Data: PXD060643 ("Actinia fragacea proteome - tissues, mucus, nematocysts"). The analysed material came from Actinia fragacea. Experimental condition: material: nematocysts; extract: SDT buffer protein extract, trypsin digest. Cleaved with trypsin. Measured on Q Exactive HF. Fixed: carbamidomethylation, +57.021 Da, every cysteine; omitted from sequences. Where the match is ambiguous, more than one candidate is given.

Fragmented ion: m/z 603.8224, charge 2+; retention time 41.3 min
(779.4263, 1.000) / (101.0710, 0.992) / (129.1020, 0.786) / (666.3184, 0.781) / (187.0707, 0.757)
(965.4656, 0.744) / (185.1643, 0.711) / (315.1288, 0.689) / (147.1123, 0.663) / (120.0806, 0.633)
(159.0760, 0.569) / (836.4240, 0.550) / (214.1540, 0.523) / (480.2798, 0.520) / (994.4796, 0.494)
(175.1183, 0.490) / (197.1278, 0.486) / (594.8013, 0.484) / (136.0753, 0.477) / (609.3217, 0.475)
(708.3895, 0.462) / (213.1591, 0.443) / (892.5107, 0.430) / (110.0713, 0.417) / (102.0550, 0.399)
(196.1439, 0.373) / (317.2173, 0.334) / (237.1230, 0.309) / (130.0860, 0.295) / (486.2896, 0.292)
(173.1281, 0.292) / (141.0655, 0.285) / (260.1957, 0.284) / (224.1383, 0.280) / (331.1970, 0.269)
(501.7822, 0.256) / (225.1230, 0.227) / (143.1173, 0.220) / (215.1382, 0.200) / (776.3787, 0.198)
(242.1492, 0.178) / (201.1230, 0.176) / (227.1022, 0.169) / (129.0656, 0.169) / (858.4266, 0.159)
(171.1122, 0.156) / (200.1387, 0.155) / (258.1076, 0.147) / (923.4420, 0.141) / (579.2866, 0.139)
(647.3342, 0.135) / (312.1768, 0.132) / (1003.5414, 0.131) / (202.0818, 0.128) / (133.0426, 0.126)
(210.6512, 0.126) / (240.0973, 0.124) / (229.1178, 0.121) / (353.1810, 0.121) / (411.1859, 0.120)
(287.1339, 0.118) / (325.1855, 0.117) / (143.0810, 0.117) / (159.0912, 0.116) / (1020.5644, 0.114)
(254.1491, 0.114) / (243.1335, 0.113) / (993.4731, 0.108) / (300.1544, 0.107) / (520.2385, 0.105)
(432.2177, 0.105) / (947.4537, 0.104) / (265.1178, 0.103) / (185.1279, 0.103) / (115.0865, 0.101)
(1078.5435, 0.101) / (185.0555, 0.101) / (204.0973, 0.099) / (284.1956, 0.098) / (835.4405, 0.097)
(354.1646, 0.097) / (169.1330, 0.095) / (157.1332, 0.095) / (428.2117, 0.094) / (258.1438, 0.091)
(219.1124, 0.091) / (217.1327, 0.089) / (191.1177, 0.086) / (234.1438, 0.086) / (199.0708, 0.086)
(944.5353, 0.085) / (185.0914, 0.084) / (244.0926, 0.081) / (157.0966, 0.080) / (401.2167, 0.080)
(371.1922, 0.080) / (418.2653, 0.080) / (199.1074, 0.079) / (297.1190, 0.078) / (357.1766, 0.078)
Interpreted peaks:
147.1123 → y1
260.1957 → y2
317.2173 → y3
480.2798 → y4
609.3217 → y5
708.3895 → y6
779.4263 → y7
892.5107 → y8
1020.5644 → y9
187.0707 → b2
315.1288 → b3
428.2117 → b4
129.1020 → y1-H2O
130.0860 → y1-NH3
1003.5414 → y9-NH3
501.7822 → y9-H2O^2
297.1190 → b3-H2O
411.1859 → b4-NH3
159.0760 → a2
287.1339 → a3
284.1956 → int(LAV)
300.1544 → int(AVE)
101.0710 → Imm-Q
102.0550 → Imm-E
136.0753 → Imm-Y
Possible identities:
#1 GEQLAVEYGIK [0.99]
Mass error: +0.9 ppm | Bond coverage: 9 of 10 | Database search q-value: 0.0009
Looks chimeric with: QLEGISFQER, charge 2, m/z 603.81; its peaks: y1 175.1183, b2 242.1492, b3 371.1922, y3 432.2177, y4 579.2866, y5 666.3184, y7 836.4240, y8 965.4656, y9 1078.5435